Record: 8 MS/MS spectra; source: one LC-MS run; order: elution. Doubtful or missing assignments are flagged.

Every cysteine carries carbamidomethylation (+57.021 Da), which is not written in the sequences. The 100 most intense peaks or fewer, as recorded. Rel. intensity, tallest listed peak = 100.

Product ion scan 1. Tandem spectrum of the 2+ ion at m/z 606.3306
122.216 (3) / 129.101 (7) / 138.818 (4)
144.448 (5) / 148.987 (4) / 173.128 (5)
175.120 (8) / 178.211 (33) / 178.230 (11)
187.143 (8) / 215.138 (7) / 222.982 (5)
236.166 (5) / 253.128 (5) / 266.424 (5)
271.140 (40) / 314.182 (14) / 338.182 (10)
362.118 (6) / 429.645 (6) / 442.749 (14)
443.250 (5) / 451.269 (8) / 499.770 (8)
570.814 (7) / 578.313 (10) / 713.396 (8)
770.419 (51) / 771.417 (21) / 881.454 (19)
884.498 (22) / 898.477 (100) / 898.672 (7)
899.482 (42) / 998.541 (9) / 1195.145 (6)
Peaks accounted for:
- y_1 +R, 175.12
- y_2 +Y, 338.18
- y_3 +I, 451.27
- y_5 +YV, 713.40
- y_6 +G, 770.42
- y_7 +Q, 898.48
- y_8²⁺ +K[+114.0429], 570.81
- b_2 +AK[+114.0429], 314.18
- y_7-NH3, 881.45
- y_6 13C, 771.42
- y_7 13C, 899.48
First choice: AK[+114.0429]QGYVIYR (prob. 0.99)
Mods: a diglycine remnant of ubiquitin on K2
Bond coverage: 7 of 8
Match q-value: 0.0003

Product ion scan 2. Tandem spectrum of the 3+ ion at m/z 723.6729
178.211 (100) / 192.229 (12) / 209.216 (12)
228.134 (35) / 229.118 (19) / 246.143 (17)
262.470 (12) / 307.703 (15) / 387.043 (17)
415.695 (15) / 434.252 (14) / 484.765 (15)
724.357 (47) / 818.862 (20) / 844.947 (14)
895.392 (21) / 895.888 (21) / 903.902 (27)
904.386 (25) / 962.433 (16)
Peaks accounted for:
- y_2 +QV, 246.14
- b_2 +VE, 229.12
- b_13²⁺, 818.86
- b_16²⁺ +TSV, 962.43
- y_2-H2O, 228.13
- b_15-H2O²⁺, 903.90
- b_15-NH3²⁺, 904.39
First choice: VEHQNK[+114.0429]DEEVQGETSVQV (prob. 0.60)

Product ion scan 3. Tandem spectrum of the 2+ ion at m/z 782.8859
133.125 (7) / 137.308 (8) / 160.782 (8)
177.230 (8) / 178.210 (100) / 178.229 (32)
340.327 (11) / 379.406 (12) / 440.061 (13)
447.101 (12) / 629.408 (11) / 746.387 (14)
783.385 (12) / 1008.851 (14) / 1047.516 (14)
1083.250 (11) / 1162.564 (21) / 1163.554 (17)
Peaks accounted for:
- y_5, 746.39
- y_9, 1162.56
First choice: GTIMDTTVDVDK[+114.0429]R (prob. 0.60)

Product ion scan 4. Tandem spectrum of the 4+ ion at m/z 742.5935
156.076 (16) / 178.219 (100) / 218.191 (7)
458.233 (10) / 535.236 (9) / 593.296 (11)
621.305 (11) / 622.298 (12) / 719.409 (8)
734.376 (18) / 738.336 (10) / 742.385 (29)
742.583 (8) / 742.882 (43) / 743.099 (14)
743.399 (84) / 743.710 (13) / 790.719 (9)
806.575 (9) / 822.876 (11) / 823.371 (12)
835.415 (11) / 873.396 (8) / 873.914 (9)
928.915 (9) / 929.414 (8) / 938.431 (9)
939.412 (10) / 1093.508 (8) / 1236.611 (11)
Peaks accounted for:
- y_1 +H, 156.08
- y_4 +SSK, 458.23
- y_5 +Y, 621.31
- y_6 +L, 734.38
- y_7 +T, 835.42
- y_9 +EE, 1093.51
- b_13²⁺, 822.88
- b_14²⁺ +T, 873.40
- b_15-H2O²⁺, 928.92
- parent-NH3⁴⁺, 738.34
- parent⁴⁺, 742.58
- b_13²⁺ 13C, 823.37
- b_15-H2O²⁺ 13C, 929.41
First choice: K[+114.0429]SLLSHEFQDETDTEEETLYSSKH (prob. 0.90)
Mods: a diglycine remnant of ubiquitin on K1
Bond coverage: 8 of 23
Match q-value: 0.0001

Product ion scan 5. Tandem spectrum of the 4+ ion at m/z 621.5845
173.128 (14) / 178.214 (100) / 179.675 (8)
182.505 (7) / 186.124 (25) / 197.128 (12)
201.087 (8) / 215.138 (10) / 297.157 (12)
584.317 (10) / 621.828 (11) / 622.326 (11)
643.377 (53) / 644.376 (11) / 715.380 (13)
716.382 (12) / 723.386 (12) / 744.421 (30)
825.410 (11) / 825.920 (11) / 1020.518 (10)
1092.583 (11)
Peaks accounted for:
- y_6, 643.38
- y_7 +T, 744.42
- b_10, 1092.58
- b_12-H2O²⁺, 723.39
- internal-PAQ, 297.16
- y_6 13C, 644.38
First choice: QLEVVHTLDGK[+114.0429]EYITPAQISK (prob. 0.60)

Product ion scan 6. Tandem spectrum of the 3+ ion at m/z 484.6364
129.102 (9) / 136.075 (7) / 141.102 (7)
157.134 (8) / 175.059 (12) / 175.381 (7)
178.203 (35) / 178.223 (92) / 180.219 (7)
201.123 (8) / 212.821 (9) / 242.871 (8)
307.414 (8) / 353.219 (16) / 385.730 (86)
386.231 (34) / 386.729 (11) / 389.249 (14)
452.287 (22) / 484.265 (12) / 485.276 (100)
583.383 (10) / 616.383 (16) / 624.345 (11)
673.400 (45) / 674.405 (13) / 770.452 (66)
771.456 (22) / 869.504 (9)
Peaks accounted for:
- y_2 +K[+114.0429]K, 389.25
- y_5 +GGI, 616.38
- y_6 +G, 673.40
- y_7 +P, 770.45
- y_7²⁺, 385.73
- b_6, 583.38
- y_1-H2O, 129.10
- b_4-H2O, 353.22
- internal-LS, 201.12
- internal-PGGGIK[+114.0429], 624.35
- y_7²⁺ 13C, 386.23
- y_7²⁺ 13C2, 386.73
- y_6 13C, 674.41
- y_7 13C, 771.46
First choice: LGLSLVVPGGGIK[+114.0429]K (prob. 0.85)
Mods: a diglycine remnant of ubiquitin on K13
Bond coverage: 5 of 13
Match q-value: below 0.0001

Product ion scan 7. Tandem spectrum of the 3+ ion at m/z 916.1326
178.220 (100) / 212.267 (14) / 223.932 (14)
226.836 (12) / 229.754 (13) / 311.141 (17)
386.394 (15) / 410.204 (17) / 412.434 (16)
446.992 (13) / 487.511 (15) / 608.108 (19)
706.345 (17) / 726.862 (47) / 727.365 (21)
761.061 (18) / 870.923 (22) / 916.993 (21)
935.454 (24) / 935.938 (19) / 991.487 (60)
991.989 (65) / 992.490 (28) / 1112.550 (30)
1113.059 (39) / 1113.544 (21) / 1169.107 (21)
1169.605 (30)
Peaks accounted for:
- y_12²⁺, 726.86
- y_17²⁺, 991.49
- y_18²⁺ +K[+114.0429], 1112.55
- y_19²⁺ +L, 1169.11
- b_2 +YF, 311.14
- b_3 +V, 410.20
- y_12²⁺ 13C, 727.37
- y_17²⁺ 13C, 991.99
- y_17²⁺ 13C2, 992.49
- y_18²⁺ 13C, 1113.06
- y_19²⁺ 13C, 1169.61
First choice: YFVLK[+114.0429]LETADAPARLEYYENAR (prob. 0.60)

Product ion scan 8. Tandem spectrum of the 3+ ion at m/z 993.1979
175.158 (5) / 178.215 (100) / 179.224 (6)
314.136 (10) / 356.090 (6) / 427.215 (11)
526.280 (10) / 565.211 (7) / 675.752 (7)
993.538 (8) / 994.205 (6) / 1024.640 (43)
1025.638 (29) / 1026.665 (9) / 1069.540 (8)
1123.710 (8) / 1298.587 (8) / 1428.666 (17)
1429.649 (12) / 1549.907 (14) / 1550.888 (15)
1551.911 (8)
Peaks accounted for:
- y_9, 1024.64
- y_10 +V, 1123.71
- y_14, 1549.91
- b_12, 1428.67
- internal-PTD, 314.14
- y_9 13C, 1025.64
First choice: SSGQLNK[+114.0429]QENDIPTDLVPVNLLLEVK (prob. 0.60)

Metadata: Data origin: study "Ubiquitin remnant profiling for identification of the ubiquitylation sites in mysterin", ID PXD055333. The sample material stems from Homo sapiens. HEK293T lysates trypsin-digested; K-ε-GG ubiquitin remnant peptides enriched (PTMScan kit); EASY-nLC 1200 C18 120-min gradient; Orbitrap Fusion Lumos DDA, HCD 30%. Sample conditions: strain: HEK293T; material: cells; genotype: mysterin RING finger mutant (H4014N) overexpression; extract: K-ε-GG ubiquitin remnant peptide enrichment. For digestion, trypsin was used. MS2 spectra: HCD, acquired on Orbitrap Fusion Lumos.